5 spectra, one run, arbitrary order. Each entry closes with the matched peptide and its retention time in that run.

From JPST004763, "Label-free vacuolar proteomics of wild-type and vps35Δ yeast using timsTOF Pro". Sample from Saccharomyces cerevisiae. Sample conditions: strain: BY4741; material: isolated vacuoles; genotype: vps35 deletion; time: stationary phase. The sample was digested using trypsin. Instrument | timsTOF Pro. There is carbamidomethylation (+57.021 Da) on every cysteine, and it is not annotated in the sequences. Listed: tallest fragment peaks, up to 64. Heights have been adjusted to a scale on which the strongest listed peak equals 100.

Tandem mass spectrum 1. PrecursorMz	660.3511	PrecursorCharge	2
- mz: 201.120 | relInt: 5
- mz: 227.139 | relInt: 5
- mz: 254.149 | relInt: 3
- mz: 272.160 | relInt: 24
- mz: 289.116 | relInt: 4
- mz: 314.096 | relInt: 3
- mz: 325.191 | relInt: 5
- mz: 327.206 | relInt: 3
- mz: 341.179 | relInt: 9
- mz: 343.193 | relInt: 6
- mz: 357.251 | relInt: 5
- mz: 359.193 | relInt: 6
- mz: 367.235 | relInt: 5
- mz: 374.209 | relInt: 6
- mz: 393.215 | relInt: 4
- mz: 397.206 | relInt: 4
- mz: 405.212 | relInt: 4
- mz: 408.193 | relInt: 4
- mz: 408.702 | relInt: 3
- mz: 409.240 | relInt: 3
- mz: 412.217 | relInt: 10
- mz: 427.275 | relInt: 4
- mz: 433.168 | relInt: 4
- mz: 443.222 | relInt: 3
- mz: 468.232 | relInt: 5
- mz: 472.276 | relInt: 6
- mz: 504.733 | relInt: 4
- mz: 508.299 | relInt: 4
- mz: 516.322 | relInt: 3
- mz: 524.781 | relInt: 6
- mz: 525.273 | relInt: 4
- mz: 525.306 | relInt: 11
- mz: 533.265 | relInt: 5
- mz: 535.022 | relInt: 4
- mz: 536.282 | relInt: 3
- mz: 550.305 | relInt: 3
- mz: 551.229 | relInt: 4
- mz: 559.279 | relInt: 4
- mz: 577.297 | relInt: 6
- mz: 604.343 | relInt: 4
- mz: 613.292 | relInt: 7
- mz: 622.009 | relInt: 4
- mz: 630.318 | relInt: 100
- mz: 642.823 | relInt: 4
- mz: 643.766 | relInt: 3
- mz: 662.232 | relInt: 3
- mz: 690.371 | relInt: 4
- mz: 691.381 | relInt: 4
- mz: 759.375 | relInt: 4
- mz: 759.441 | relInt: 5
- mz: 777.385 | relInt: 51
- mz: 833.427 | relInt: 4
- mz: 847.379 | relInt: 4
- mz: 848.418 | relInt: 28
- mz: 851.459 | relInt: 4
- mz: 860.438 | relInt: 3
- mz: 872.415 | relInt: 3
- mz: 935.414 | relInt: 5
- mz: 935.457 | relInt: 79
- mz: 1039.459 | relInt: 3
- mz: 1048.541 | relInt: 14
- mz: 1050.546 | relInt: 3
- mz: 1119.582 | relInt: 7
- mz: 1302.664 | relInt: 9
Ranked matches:
1. SLAISAFPQTER [99%]
Annotation:
- mz: 201.120 | relInt: 5 | label: b2
- mz: 227.139 | relInt: 5 | label: ?
- mz: 254.149 | relInt: 3 | label: b3-H2O
- mz: 272.160 | relInt: 24 | label: b3
- mz: 289.116 | relInt: 4 | label: ?
- mz: 314.096 | relInt: 3 | label: ?
- mz: 325.191 | relInt: 5 | label: ?
- mz: 327.206 | relInt: 3 | label: ?
- mz: 341.179 | relInt: 9 | label: ?
- mz: 343.193 | relInt: 6 | label: ?
- mz: 357.251 | relInt: 5 | label: ?
- mz: 359.193 | relInt: 6 | label: ?
- mz: 367.235 | relInt: 5 | label: b4-H2O
- mz: 374.209 | relInt: 6 | label: ?
- mz: 393.215 | relInt: 4 | label: ?
- mz: 397.206 | relInt: 4 | label: ?
- mz: 405.212 | relInt: 4 | label: y3
- mz: 408.193 | relInt: 4 | label: ?
- mz: 408.702 | relInt: 3 | label: ?
- mz: 409.240 | relInt: 3 | label: ?
- mz: 412.217 | relInt: 10 | label: ?
- mz: 427.275 | relInt: 4 | label: ?
- mz: 433.168 | relInt: 4 | label: ?
- mz: 443.222 | relInt: 3 | label: ?
- mz: 468.232 | relInt: 5 | label: y8++
- mz: 472.276 | relInt: 6 | label: b5
- mz: 504.733 | relInt: 4 | label: ?
- mz: 508.299 | relInt: 4 | label: ?
- mz: 516.322 | relInt: 3 | label: ?
- mz: 524.781 | relInt: 6 | label: y9++
- mz: 525.273 | relInt: 4 | label: ?
- mz: 525.306 | relInt: 11 | label: b6-H2O
- mz: 533.265 | relInt: 5 | label: y4
- mz: 535.022 | relInt: 4 | label: ?
- mz: 536.282 | relInt: 3 | label: ?
- mz: 550.305 | relInt: 3 | label: ?
- mz: 551.229 | relInt: 4 | label: ?
- mz: 559.279 | relInt: 4 | label: ?
- mz: 577.297 | relInt: 6 | label: ?
- mz: 604.343 | relInt: 4 | label: ?
- mz: 613.292 | relInt: 7 | label: y5-NH3
- mz: 622.009 | relInt: 4 | label: ?
- mz: 630.318 | relInt: 100 | label: y5
- mz: 642.823 | relInt: 4 | label: ?
- mz: 643.766 | relInt: 3 | label: ?
- mz: 662.232 | relInt: 3 | label: ?
- mz: 690.371 | relInt: 4 | label: b7
- mz: 691.381 | relInt: 4 | label: ?
- mz: 759.375 | relInt: 4 | label: y6-H2O
- mz: 759.441 | relInt: 5 | label: ?
- mz: 777.385 | relInt: 51 | label: y6
- mz: 833.427 | relInt: 4 | label: ?
- mz: 847.379 | relInt: 4 | label: ?
- mz: 848.418 | relInt: 28 | label: y7
- mz: 851.459 | relInt: 4 | label: ?
- mz: 860.438 | relInt: 3 | label: ?
- mz: 872.415 | relInt: 3 | label: ?
- mz: 935.414 | relInt: 5 | label: ?
- mz: 935.457 | relInt: 79 | label: y8
- mz: 1039.459 | relInt: 3 | label: ?
- mz: 1048.541 | relInt: 14 | label: y9
- mz: 1050.546 | relInt: 3 | label: ?
- mz: 1119.582 | relInt: 7 | label: y10
- mz: 1302.664 | relInt: 9 | label: ?
Eluted at 16.7 min

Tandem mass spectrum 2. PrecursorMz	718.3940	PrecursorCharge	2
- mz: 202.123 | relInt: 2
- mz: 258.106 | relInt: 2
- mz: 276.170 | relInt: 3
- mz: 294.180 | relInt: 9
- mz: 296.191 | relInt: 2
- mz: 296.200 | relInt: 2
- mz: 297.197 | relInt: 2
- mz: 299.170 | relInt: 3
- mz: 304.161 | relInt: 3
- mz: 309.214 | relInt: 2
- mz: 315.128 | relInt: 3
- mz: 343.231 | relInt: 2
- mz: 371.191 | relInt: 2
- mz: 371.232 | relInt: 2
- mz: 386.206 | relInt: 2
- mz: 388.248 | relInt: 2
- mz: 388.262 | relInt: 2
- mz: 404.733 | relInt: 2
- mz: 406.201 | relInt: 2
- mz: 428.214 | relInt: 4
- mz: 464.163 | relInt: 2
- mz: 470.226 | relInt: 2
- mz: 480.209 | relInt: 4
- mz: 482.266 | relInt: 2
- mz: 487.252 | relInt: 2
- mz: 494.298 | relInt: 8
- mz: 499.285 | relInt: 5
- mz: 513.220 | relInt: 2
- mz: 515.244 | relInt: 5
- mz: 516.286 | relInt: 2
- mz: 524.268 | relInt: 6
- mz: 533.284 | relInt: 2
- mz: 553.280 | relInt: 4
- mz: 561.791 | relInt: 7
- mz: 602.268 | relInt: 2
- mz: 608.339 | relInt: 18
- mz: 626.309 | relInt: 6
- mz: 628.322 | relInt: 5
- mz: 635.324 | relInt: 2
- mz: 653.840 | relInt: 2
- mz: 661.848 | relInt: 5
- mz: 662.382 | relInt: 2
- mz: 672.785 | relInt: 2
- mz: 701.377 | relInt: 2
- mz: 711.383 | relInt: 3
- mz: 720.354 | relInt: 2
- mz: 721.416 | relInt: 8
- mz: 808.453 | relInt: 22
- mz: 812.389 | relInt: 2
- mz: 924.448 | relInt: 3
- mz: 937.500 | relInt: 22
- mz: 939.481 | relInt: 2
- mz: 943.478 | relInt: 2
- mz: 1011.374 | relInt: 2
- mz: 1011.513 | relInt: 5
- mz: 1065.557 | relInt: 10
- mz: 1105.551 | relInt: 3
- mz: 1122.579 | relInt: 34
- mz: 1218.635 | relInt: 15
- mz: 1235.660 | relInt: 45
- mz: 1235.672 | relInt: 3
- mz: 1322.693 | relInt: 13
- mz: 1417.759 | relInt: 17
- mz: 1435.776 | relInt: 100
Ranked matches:
1. LSIGQESINSIFK [99%]
Annotation:
- mz: 202.123 | relInt: 2 | label: ?
- mz: 258.106 | relInt: 2 | label: internal QE
- mz: 276.170 | relInt: 3 | label: y2-H2O
- mz: 294.180 | relInt: 9 | label: y2
- mz: 296.191 | relInt: 2 | label: ?
- mz: 296.200 | relInt: 2 | label: b3-H2O
- mz: 297.197 | relInt: 2 | label: ?
- mz: 299.170 | relInt: 3 | label: internal IGQ
- mz: 304.161 | relInt: 3 | label: ?
- mz: 309.214 | relInt: 2 | label: ?
- mz: 315.128 | relInt: 3 | label: internal GQE
- mz: 343.231 | relInt: 2 | label: a4
- mz: 371.191 | relInt: 2 | label: ?
- mz: 371.232 | relInt: 2 | label: b4
- mz: 386.206 | relInt: 2 | label: ?
- mz: 388.248 | relInt: 2 | label: ?
- mz: 388.262 | relInt: 2 | label: ?
- mz: 404.733 | relInt: 2 | label: y7++
- mz: 406.201 | relInt: 2 | label: ?
- mz: 428.214 | relInt: 4 | label: internal IGQE
- mz: 464.163 | relInt: 2 | label: ?
- mz: 470.226 | relInt: 2 | label: ?
- mz: 480.209 | relInt: 4 | label: ?
- mz: 482.266 | relInt: 2 | label: b5-NH3
- mz: 487.252 | relInt: 2 | label: ?
- mz: 494.298 | relInt: 8 | label: y4
- mz: 499.285 | relInt: 5 | label: b5
- mz: 513.220 | relInt: 2 | label: ?
- mz: 515.244 | relInt: 5 | label: ?
- mz: 516.286 | relInt: 2 | label: ?
- mz: 524.268 | relInt: 6 | label: y9-H2O++
- mz: 533.284 | relInt: 2 | label: y9++
- mz: 553.280 | relInt: 4 | label: y10-NH3++
- mz: 561.791 | relInt: 7 | label: y10++
- mz: 602.268 | relInt: 2 | label: ?
- mz: 608.339 | relInt: 18 | label: y5
- mz: 626.309 | relInt: 6 | label: ?
- mz: 628.322 | relInt: 5 | label: b6
- mz: 635.324 | relInt: 2 | label: ?
- mz: 653.840 | relInt: 2 | label: ?
- mz: 661.848 | relInt: 5 | label: y12++
- mz: 662.382 | relInt: 2 | label: ?
- mz: 672.785 | relInt: 2 | label: ?
- mz: 701.377 | relInt: 2 | label: ?
- mz: 711.383 | relInt: 3 | label: ?
- mz: 720.354 | relInt: 2 | label: ?
- mz: 721.416 | relInt: 8 | label: y6
- mz: 808.453 | relInt: 22 | label: y7
- mz: 812.389 | relInt: 2 | label: ?
- mz: 924.448 | relInt: 3 | label: ?
- mz: 937.500 | relInt: 22 | label: y8
- mz: 939.481 | relInt: 2 | label: ?
- mz: 943.478 | relInt: 2 | label: ?
- mz: 1011.374 | relInt: 2 | label: ?
- mz: 1011.513 | relInt: 5 | label: b10-H2O
- mz: 1065.557 | relInt: 10 | label: y9
- mz: 1105.551 | relInt: 3 | label: y10-NH3
- mz: 1122.579 | relInt: 34 | label: y10
- mz: 1218.635 | relInt: 15 | label: y11-NH3
- mz: 1235.660 | relInt: 45 | label: y11
- mz: 1235.672 | relInt: 3 | label: ?
- mz: 1322.693 | relInt: 13 | label: y12
- mz: 1417.759 | relInt: 17 | label: ?
- mz: 1435.776 | relInt: 100 | label: precursor
Eluted at 20.6 min

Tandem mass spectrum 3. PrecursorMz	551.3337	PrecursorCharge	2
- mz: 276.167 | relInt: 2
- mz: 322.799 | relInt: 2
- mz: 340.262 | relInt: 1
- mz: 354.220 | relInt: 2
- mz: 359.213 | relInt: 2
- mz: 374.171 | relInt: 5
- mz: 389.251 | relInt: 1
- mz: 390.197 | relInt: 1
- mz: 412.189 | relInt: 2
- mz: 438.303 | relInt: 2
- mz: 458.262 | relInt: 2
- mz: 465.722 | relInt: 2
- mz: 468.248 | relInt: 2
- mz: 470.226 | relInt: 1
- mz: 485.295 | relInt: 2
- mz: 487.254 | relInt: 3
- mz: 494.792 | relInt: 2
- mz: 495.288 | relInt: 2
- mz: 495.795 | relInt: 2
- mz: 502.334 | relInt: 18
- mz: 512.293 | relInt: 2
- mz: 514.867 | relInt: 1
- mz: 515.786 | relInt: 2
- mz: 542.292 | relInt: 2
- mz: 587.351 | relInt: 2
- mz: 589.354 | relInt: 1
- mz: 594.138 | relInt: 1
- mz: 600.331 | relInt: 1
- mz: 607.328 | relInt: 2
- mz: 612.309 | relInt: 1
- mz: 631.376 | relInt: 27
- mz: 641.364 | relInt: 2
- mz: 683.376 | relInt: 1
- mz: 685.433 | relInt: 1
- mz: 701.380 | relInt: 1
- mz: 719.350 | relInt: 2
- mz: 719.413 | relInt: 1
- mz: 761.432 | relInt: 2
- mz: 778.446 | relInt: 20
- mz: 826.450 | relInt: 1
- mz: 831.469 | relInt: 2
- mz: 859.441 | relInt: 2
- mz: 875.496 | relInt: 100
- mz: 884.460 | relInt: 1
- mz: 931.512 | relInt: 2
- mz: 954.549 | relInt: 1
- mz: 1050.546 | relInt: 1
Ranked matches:
1. ILPFELLTR [99%]
Annotation:
- mz: 276.167 | relInt: 2 | label: y2
- mz: 322.799 | relInt: 2 | label: ?
- mz: 340.262 | relInt: 1 | label: ?
- mz: 354.220 | relInt: 2 | label: ?
- mz: 359.213 | relInt: 2 | label: ?
- mz: 374.171 | relInt: 5 | label: internal PFE
- mz: 389.251 | relInt: 1 | label: y3
- mz: 390.197 | relInt: 1 | label: ?
- mz: 412.189 | relInt: 2 | label: ?
- mz: 438.303 | relInt: 2 | label: ?
- mz: 458.262 | relInt: 2 | label: ?
- mz: 465.722 | relInt: 2 | label: ?
- mz: 468.248 | relInt: 2 | label: ?
- mz: 470.226 | relInt: 1 | label: ?
- mz: 485.295 | relInt: 2 | label: ?
- mz: 487.254 | relInt: 3 | label: internal LPFE
- mz: 494.792 | relInt: 2 | label: y8++
- mz: 495.288 | relInt: 2 | label: ?
- mz: 495.795 | relInt: 2 | label: ?
- mz: 502.334 | relInt: 18 | label: y4
- mz: 512.293 | relInt: 2 | label: ?
- mz: 514.867 | relInt: 1 | label: ?
- mz: 515.786 | relInt: 2 | label: ?
- mz: 542.292 | relInt: 2 | label: ?
- mz: 587.351 | relInt: 2 | label: ?
- mz: 589.354 | relInt: 1 | label: ?
- mz: 594.138 | relInt: 1 | label: ?
- mz: 600.331 | relInt: 1 | label: ?
- mz: 607.328 | relInt: 2 | label: ?
- mz: 612.309 | relInt: 1 | label: ?
- mz: 631.376 | relInt: 27 | label: y5
- mz: 641.364 | relInt: 2 | label: ?
- mz: 683.376 | relInt: 1 | label: ?
- mz: 685.433 | relInt: 1 | label: ?
- mz: 701.380 | relInt: 1 | label: ?
- mz: 719.350 | relInt: 2 | label: ?
- mz: 719.413 | relInt: 1 | label: ?
- mz: 761.432 | relInt: 2 | label: ?
- mz: 778.446 | relInt: 20 | label: y6
- mz: 826.450 | relInt: 1 | label: ?
- mz: 831.469 | relInt: 2 | label: ?
- mz: 859.441 | relInt: 2 | label: ?
- mz: 875.496 | relInt: 100 | label: y7
- mz: 884.460 | relInt: 1 | label: ?
- mz: 931.512 | relInt: 2 | label: ?
- mz: 954.549 | relInt: 1 | label: ?
- mz: 1050.546 | relInt: 1 | label: ?
Eluted at 24.5 min

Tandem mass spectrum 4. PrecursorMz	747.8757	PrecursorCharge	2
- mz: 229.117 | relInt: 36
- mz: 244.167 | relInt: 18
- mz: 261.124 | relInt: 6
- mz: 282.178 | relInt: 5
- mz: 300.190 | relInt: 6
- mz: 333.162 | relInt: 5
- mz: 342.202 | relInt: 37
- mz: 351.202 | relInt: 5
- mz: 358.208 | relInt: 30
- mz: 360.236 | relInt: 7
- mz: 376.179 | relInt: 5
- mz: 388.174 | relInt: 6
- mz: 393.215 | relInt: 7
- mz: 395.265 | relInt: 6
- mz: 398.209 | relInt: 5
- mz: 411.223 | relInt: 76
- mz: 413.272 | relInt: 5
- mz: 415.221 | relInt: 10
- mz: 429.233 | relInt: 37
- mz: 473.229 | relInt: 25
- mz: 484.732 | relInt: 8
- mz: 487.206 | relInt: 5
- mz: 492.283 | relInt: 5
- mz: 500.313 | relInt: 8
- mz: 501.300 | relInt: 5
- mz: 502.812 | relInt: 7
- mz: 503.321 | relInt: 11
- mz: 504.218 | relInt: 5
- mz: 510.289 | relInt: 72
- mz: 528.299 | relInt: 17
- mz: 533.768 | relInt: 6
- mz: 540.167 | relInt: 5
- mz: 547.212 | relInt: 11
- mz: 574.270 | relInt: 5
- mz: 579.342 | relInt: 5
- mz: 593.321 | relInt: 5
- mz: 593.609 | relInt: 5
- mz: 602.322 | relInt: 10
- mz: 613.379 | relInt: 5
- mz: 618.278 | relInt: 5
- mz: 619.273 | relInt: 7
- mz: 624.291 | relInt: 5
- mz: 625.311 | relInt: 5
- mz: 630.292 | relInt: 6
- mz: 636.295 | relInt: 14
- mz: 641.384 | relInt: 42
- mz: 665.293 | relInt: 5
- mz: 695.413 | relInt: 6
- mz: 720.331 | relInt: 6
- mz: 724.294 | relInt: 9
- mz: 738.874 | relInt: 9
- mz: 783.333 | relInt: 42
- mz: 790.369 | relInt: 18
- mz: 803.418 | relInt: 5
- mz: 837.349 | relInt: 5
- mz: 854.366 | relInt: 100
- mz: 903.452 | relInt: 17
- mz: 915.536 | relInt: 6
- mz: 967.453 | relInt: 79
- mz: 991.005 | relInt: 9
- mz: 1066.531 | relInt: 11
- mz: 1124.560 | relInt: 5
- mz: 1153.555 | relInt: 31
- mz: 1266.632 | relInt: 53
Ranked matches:
1. DILSVLAM(ox)YDNPK [99%]
Annotation:
- mz: 229.117 | relInt: 36 | label: b2
- mz: 244.167 | relInt: 18 | label: y2
- mz: 261.124 | relInt: 6 | label: ?
- mz: 282.178 | relInt: 5 | label: internal LSV-H2O
- mz: 300.190 | relInt: 6 | label: internal LSV
- mz: 333.162 | relInt: 5 | label: ?
- mz: 342.202 | relInt: 37 | label: b3
- mz: 351.202 | relInt: 5 | label: ?
- mz: 358.208 | relInt: 30 | label: y3
- mz: 360.236 | relInt: 7 | label: ?
- mz: 376.179 | relInt: 5 | label: ?
- mz: 388.174 | relInt: 6 | label: ?
- mz: 393.215 | relInt: 7 | label: ?
- mz: 395.265 | relInt: 6 | label: ?
- mz: 398.209 | relInt: 5 | label: ?
- mz: 411.223 | relInt: 76 | label: b4-H2O
- mz: 413.272 | relInt: 5 | label: internal ILSV
- mz: 415.221 | relInt: 10 | label: ?
- mz: 429.233 | relInt: 37 | label: b4
- mz: 473.229 | relInt: 25 | label: y4
- mz: 484.732 | relInt: 8 | label: ?
- mz: 487.206 | relInt: 5 | label: ?
- mz: 492.283 | relInt: 5 | label: ?
- mz: 500.313 | relInt: 8 | label: ?
- mz: 501.300 | relInt: 5 | label: ?
- mz: 502.812 | relInt: 7 | label: ?
- mz: 503.321 | relInt: 11 | label: ?
- mz: 504.218 | relInt: 5 | label: ?
- mz: 510.289 | relInt: 72 | label: b5-H2O
- mz: 528.299 | relInt: 17 | label: b5
- mz: 533.768 | relInt: 6 | label: y9++
- mz: 540.167 | relInt: 5 | label: ?
- mz: 547.212 | relInt: 11 | label: ?
- mz: 574.270 | relInt: 5 | label: ?
- mz: 579.342 | relInt: 5 | label: ?
- mz: 593.321 | relInt: 5 | label: ?
- mz: 593.609 | relInt: 5 | label: ?
- mz: 602.322 | relInt: 10 | label: ?
- mz: 613.379 | relInt: 5 | label: ?
- mz: 618.278 | relInt: 5 | label: y5-H2O
- mz: 619.273 | relInt: 7 | label: y5-NH3
- mz: 624.291 | relInt: 5 | label: ?
- mz: 625.311 | relInt: 5 | label: y11-NH3++
- mz: 630.292 | relInt: 6 | label: ?
- mz: 636.295 | relInt: 14 | label: y5
- mz: 641.384 | relInt: 42 | label: b6
- mz: 665.293 | relInt: 5 | label: ?
- mz: 695.413 | relInt: 6 | label: ?
- mz: 720.331 | relInt: 6 | label: ?
- mz: 724.294 | relInt: 9 | label: ?
- mz: 738.874 | relInt: 9 | label: precursor-H2O++
- mz: 783.333 | relInt: 42 | label: y6
- mz: 790.369 | relInt: 18 | label: y7-CH4SO
- mz: 803.418 | relInt: 5 | label: ?
- mz: 837.349 | relInt: 5 | label: y7-NH3
- mz: 854.366 | relInt: 100 | label: y7
- mz: 903.452 | relInt: 17 | label: y8-CH4SO
- mz: 915.536 | relInt: 6 | label: ?
- mz: 967.453 | relInt: 79 | label: y8
- mz: 991.005 | relInt: 9 | label: ?
- mz: 1066.531 | relInt: 11 | label: y9
- mz: 1124.560 | relInt: 5 | label: ?
- mz: 1153.555 | relInt: 31 | label: y10
- mz: 1266.632 | relInt: 53 | label: y11
Eluted at 24.1 min

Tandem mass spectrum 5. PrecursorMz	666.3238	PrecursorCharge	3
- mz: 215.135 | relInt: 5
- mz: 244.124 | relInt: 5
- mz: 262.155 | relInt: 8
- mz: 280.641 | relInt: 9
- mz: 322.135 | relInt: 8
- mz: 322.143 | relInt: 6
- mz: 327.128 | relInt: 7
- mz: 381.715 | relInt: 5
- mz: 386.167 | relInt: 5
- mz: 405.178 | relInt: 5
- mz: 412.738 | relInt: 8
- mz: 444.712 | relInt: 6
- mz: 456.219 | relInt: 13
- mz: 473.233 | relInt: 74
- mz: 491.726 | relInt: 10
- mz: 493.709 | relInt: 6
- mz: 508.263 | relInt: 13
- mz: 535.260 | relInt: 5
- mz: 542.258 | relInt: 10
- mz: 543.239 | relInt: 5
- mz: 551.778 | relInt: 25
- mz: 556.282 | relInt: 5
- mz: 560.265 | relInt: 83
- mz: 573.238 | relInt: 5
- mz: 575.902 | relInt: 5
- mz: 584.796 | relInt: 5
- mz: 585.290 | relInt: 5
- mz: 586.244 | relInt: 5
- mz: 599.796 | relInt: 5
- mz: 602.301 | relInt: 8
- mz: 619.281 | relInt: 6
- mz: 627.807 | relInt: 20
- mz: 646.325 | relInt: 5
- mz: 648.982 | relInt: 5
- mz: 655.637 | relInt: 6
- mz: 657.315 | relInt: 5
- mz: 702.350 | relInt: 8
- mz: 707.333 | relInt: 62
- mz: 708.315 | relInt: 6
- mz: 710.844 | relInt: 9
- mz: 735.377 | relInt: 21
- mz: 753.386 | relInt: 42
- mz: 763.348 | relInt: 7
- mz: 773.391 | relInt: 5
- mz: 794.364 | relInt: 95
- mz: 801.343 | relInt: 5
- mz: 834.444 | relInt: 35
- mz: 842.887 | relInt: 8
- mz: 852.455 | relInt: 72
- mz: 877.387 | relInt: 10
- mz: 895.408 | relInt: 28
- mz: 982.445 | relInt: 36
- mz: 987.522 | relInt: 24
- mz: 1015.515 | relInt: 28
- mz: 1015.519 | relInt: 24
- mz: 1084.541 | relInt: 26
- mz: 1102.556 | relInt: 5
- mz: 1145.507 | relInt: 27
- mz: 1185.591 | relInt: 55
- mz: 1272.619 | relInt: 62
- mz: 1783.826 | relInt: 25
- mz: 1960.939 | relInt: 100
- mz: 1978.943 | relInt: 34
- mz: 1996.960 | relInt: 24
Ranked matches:
1. TLVGHSGTVYSTSFSPDNK [99%]
Annotation:
- mz: 215.135 | relInt: 5 | label: b2
- mz: 244.124 | relInt: 5 | label: ?
- mz: 262.155 | relInt: 8 | label: ?
- mz: 280.641 | relInt: 9 | label: ?
- mz: 322.135 | relInt: 8 | label: ?
- mz: 322.143 | relInt: 6 | label: ?
- mz: 327.128 | relInt: 7 | label: internal PDN
- mz: 381.715 | relInt: 5 | label: ?
- mz: 386.167 | relInt: 5 | label: ?
- mz: 405.178 | relInt: 5 | label: ?
- mz: 412.738 | relInt: 8 | label: ?
- mz: 444.712 | relInt: 6 | label: ?
- mz: 456.219 | relInt: 13 | label: ?
- mz: 473.233 | relInt: 74 | label: y4
- mz: 491.726 | relInt: 10 | label: y9++
- mz: 493.709 | relInt: 6 | label: ?
- mz: 508.263 | relInt: 13 | label: b10++
- mz: 535.260 | relInt: 5 | label: ?
- mz: 542.258 | relInt: 10 | label: y5-H2O
- mz: 543.239 | relInt: 5 | label: y5-NH3
- mz: 551.778 | relInt: 25 | label: b11++
- mz: 556.282 | relInt: 5 | label: ?
- mz: 560.265 | relInt: 83 | label: y5
- mz: 573.238 | relInt: 5 | label: ?
- mz: 575.902 | relInt: 5 | label: ?
- mz: 584.796 | relInt: 5 | label: ?
- mz: 585.290 | relInt: 5 | label: ?
- mz: 586.244 | relInt: 5 | label: ?
- mz: 599.796 | relInt: 5 | label: ?
- mz: 602.301 | relInt: 8 | label: b12++
- mz: 619.281 | relInt: 6 | label: ?
- mz: 627.807 | relInt: 20 | label: ?
- mz: 646.325 | relInt: 5 | label: ?
- mz: 648.982 | relInt: 5 | label: ?
- mz: 655.637 | relInt: 6 | label: ?
- mz: 657.315 | relInt: 5 | label: ?
- mz: 702.350 | relInt: 8 | label: ?
- mz: 707.333 | relInt: 62 | label: y6
- mz: 708.315 | relInt: 6 | label: ?
- mz: 710.844 | relInt: 9 | label: ?
- mz: 735.377 | relInt: 21 | label: b8-H2O
- mz: 753.386 | relInt: 42 | label: b8
- mz: 763.348 | relInt: 7 | label: ?
- mz: 773.391 | relInt: 5 | label: ?
- mz: 794.364 | relInt: 95 | label: y7
- mz: 801.343 | relInt: 5 | label: ?
- mz: 834.444 | relInt: 35 | label: b9-H2O
- mz: 842.887 | relInt: 8 | label: ?
- mz: 852.455 | relInt: 72 | label: b9
- mz: 877.387 | relInt: 10 | label: ?
- mz: 895.408 | relInt: 28 | label: y8
- mz: 982.445 | relInt: 36 | label: y9
- mz: 987.522 | relInt: 24 | label: a10
- mz: 1015.515 | relInt: 28 | label: ?
- mz: 1015.519 | relInt: 24 | label: b10
- mz: 1084.541 | relInt: 26 | label: b11-H2O
- mz: 1102.556 | relInt: 5 | label: b11
- mz: 1145.507 | relInt: 27 | label: y10
- mz: 1185.591 | relInt: 55 | label: b12-H2O
- mz: 1272.619 | relInt: 62 | label: b13-H2O
- mz: 1783.826 | relInt: 25 | label: ?
- mz: 1960.939 | relInt: 100 | label: ?
- mz: 1978.943 | relInt: 34 | label: ?
- mz: 1996.960 | relInt: 24 | label: precursor
Eluted at 13.1 min